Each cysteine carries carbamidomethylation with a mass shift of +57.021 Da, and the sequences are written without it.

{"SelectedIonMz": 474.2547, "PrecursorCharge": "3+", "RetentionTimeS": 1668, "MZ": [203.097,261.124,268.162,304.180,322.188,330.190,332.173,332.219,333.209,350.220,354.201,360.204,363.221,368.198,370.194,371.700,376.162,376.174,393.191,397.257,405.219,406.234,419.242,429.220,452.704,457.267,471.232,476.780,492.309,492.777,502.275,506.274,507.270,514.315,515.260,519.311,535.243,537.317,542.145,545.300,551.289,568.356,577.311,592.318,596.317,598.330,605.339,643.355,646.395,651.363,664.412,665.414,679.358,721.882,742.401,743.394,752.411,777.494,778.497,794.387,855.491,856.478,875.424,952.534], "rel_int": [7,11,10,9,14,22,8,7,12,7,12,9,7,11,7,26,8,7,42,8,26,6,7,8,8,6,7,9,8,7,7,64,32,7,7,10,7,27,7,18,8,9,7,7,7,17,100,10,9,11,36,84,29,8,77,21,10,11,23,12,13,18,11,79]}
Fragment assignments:
  393.19 y3
  506.27 y4
  605.34 y5
  742.40 y6
  371.70 y6^2
  855.49 y7
  952.53 y8
  545.30 y9^2
  261.12 b2
  679.36 b6
  376.16 y3-NH3
  419.24 y7-H2O^2
  268.16 b3-CH4SO
  502.28 b5-CH4SO
  651.36 a6
  322.19 int. LAH
  350.22 int. LHV
Top candidate: M[+15.9949]LAHPLHVISMR, near certain, 99%
Modified residues: oxidation on M1 | Chemical formula: C62H105N19O15S2 | Calculated mass: 1419.7479 Da | Precursor mass error: -4.0 ppm | Intensity explained: 46% | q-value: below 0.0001 | Source protein: Mitochondrial carrier homolog 1 (MTCH1, Q9NZJ7) | Species: Homo sapiens | Observed mass: 1419.742 Da | Order taken from the database: M1-L2, S10-R12

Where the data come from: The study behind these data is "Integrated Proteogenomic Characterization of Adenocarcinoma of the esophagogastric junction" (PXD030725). Species of origin: Homo sapiens. The sample was digested using trypsin. Mass spectrometer: autoflex.